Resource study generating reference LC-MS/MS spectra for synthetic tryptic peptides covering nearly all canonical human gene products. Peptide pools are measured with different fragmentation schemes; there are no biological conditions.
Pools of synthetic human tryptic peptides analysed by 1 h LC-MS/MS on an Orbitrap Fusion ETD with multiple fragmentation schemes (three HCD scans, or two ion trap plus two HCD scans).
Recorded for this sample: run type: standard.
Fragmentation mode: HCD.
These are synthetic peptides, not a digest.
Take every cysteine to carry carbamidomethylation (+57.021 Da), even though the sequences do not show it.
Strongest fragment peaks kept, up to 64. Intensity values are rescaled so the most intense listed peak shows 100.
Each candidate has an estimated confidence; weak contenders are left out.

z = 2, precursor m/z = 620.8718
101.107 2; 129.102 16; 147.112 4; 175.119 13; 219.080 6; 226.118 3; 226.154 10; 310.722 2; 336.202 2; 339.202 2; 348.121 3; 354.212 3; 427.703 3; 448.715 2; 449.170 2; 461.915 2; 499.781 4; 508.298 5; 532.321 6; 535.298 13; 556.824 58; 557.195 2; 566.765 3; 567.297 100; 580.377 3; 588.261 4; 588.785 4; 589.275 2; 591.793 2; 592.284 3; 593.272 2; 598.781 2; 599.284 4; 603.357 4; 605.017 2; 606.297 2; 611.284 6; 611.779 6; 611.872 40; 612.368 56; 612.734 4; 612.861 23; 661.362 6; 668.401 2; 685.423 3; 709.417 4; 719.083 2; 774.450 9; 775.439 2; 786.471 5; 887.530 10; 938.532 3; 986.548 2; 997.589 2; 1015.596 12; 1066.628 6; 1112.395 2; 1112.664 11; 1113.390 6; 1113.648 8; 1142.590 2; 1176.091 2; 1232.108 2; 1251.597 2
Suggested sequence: KPQLLEQTKR (confidence 99%)
Mods: none
Formula: C54H97N17O16
Intensity explained: 48%
Bond coverage: 8 of 9
Neutral mass: 1239.729 Da
Ions assigned: 101.107: a1, 175.119: y1, 226.118: int PQ, 226.154: b2, 336.202: b3-H2O, 339.202: int PQL, 354.212: b3, 499.781: y8-NH3++, 508.298: y8++, 532.321: y4, 556.824: y9++, 580.377: b5, 611.872: precursor-H2O++, 612.368: precursor-NH3++, 661.362: y5, 709.417: b6, 774.450: y6, 887.530: y7, 938.532: b8, 997.589: y8-H2O, 1015.596: y8, 1066.628: b9